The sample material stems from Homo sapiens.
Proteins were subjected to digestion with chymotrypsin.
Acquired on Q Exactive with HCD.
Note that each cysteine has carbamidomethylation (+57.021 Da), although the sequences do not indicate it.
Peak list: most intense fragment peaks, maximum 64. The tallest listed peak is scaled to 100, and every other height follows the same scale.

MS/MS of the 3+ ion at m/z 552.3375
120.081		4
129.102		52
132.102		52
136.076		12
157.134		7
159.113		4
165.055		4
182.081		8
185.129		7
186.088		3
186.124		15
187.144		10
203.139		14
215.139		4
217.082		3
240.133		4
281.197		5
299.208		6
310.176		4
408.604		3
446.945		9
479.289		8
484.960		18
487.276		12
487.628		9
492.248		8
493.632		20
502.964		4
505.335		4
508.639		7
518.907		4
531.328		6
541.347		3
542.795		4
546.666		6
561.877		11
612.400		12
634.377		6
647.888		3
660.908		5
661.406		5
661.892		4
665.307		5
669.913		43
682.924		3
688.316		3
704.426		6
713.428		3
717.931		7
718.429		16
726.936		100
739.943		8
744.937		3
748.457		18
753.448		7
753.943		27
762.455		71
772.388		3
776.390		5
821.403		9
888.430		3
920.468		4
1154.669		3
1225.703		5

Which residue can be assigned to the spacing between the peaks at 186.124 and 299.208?
Observed difference: 113.084. Matching residue: leucine or isoleucine (L/I). Residue mass: 113.084.

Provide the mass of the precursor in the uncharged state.
Neutral mass: 1653.991 Da; formula: (m/z − 1.00728) × 3.

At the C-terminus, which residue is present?
It is leucine or isoleucine (L/I).

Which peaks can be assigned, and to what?
726.936 b13^2+; 762.455 b14^2+; 132.102 y1; 669.913 b12^2+; 753.943 b14-NH3^2+; 718.429 b13-NH3^2+; 186.124 b2; 203.139 y2; 612.400 b11^2+; 561.877 b10^2+; 187.144 LT-CO internal; 753.448 b14-H2O^2+; 717.931 b13-H2O^2+; 185.129 y2-H2O; 546.666 precursor-NH3^3+; 299.208 b3; 281.197 b3-H2O; 661.406 b12-NH3^2+; 660.908 b12-H2O^2+; 505.335 b9^2+; 215.139 LT internal; 186.088 NA internal; 217.082 TD internal; 541.347 b5

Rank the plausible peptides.
  GKINKKRIALTDNAL | 99%

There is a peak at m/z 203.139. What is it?
m/z 203.139 is labelled y2, which refers to the last 2 residues (AL), charge 1+.

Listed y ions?
y1 and y2.

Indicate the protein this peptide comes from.
Large ribosomal subunit protein uL30 (RPL7, P18124), residues 160 to 174.